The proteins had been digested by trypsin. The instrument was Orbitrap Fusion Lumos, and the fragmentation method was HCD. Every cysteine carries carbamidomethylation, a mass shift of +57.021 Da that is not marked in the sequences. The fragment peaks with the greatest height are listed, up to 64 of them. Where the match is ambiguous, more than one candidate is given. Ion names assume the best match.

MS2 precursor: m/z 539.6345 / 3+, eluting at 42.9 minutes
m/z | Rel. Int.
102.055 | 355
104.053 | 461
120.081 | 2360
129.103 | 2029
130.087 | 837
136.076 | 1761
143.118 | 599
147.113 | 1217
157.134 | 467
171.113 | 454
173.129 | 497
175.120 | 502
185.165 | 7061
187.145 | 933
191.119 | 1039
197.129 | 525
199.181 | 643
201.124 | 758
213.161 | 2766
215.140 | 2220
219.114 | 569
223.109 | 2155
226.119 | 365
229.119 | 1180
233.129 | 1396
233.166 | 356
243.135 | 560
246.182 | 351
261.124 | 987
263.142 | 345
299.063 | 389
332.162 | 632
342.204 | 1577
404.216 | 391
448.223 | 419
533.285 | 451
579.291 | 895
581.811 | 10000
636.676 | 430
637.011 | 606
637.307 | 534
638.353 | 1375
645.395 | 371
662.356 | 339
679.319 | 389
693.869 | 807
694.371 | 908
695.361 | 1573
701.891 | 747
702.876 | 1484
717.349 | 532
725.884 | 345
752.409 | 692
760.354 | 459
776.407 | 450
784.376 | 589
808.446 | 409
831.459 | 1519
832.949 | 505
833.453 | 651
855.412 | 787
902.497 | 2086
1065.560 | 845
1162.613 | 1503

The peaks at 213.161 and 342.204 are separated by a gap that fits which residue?
The difference is 129.043, which corresponds to glutamate (E), residue mass 129.043.

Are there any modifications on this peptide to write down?
No modifications to list.

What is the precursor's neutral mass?
1615.882 Da, calculated as (m/z − 1.00728) × 3.

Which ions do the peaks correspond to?
mz,ion
581.811,y11++
185.165,a2
213.161,b2
215.140,internal-EL-CO
902.497,y9
129.103,y1-H2O
136.076,Imm-Y
342.204,b3
831.459,y8
1162.613,y11
702.876,y13++
233.129,internal-PY-CO
638.353,y12++
147.113,y1
229.119,internal-VE
261.124,internal-PY
694.371,y13-H2O++ isotope
1065.560,y10
130.087,y1-NH3
693.869,y13-H2O++
201.124,internal-VE-CO
752.409,y14++
332.162,internal-PYA
243.135,internal-EL
533.285,y10++
404.216,y4
645.395,y6
102.055,Imm-E

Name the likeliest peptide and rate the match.
IVELPYAGELKAGEK
Match probability: 99%